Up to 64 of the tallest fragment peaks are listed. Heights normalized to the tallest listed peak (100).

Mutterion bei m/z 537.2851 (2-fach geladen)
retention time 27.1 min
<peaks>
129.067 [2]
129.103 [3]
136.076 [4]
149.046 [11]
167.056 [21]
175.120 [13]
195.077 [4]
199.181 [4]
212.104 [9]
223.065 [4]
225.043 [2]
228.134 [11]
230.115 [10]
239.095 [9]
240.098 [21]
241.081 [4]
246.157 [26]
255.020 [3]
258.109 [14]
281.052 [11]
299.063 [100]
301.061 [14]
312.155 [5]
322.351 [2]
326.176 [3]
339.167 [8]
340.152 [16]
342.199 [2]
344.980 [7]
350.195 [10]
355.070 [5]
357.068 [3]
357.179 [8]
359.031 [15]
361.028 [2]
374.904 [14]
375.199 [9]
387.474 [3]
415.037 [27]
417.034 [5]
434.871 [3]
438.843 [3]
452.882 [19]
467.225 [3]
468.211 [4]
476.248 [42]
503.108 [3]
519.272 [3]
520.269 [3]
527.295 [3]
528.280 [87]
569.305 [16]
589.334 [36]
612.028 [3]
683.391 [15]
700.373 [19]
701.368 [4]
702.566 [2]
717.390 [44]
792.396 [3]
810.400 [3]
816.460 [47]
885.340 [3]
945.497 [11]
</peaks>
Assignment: QEVQITEAR
How sure: confident, 99%
Matched intensity: 52%; Protein match: Ribonucleoside-diphosphate reductase subunit M2 (RRM2, P31350); Protein positions: 151-159; Protein's organism: Homo sapiens; Observed mass: 1072.556 Da; Order not fixed by the main ion series: none
Ions assigned: p-H2O^2 (528.280); y7 (816.460); y6 (717.390); y4 (476.248); y5 (589.334); y2 (246.157); b2-H2O (240.098); b3-NH3 (340.152); b2 (258.109); y1 (175.120); y8 (945.497); internal VQ (228.134); y6-H2O^2 (350.195); a2 (230.115); y3 (375.199); b3-H2O (339.167); b3 (357.179); b2-NH3 (241.081); b4-NH3 (468.211); b7-H2O (810.400); b4-H2O (467.225)

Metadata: The sample was obtained from Homo sapiens. Fragment ions were generated by HCD.